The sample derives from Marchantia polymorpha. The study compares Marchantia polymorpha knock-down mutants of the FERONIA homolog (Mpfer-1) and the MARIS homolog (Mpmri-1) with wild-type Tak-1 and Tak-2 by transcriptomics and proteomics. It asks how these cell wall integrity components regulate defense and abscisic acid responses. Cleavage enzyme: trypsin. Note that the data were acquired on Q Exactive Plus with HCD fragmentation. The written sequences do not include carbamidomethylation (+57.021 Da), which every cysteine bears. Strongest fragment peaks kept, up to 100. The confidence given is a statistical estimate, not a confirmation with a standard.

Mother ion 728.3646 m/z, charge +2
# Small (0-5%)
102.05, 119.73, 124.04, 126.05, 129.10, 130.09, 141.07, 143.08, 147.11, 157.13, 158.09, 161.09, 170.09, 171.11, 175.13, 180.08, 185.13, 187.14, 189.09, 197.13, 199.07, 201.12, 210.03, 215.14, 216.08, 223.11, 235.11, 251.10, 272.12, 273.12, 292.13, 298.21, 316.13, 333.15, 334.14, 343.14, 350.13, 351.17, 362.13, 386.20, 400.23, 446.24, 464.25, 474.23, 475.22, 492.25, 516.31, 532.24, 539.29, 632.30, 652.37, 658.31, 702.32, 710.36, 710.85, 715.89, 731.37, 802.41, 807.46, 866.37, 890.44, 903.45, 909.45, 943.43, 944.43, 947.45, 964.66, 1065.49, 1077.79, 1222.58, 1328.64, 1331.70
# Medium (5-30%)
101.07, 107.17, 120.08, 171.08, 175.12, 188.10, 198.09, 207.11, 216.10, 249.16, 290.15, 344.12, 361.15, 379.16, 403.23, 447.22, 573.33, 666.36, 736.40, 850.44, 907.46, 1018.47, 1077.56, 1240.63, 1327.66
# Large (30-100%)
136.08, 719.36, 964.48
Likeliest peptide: QSYIGGNYGLLDR
Certainty: almost certain, 99%
Precursor mass error: -0.5 ppm; Share of listed intensity explained: 71%; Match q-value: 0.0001; From protein: Beta-glucuronidase C-terminal domain-containing protein (AXG93_154s2040, A0A176VIG2); Protein positions: 364-376; Measured neutral mass: 1454.715 Da; Order not shown by the fragments: none
Ions assigned: 101.07 a1, 136.08 imm Y, 158.09 y1-NH3, 171.11 internal IG, 175.12 y1, 188.10 a2, 198.09 b2-H2O, 199.07 b2-NH3, 216.10 b2, 223.11 internal SY-CO, 251.10 internal SY, 273.12 y2-NH3, 290.15 y2, 351.17 a3, 361.15 b3-H2O, 362.13 b3-NH3, 379.16 b3, 386.20 y3-NH3, 403.23 y3, 464.25 a4, 474.23 b4-H2O, 475.22 b4-NH3, 492.25 b4, 516.31 y4, 532.24 b5-NH3, 539.29 y10++, 573.33 y5, 702.32 b7-H2O, 719.36 precursor-H2O++, 736.40 y6, 850.44 y7, 866.37 b8-NH3, 890.44 y8-NH3, 907.46 y8, 947.45 y9-NH3, 964.48 y9, 1077.56 y10, 1240.63 y11, 1327.66 y12
Probable co-eluting peptide: SFGFDTAVEEAQR/2 at m/z 728.84, with 235.11 b2, 292.13 b3, 632.30 y5, 731.37 y6, 802.41 y7, 903.45 y8, 1018.47 y9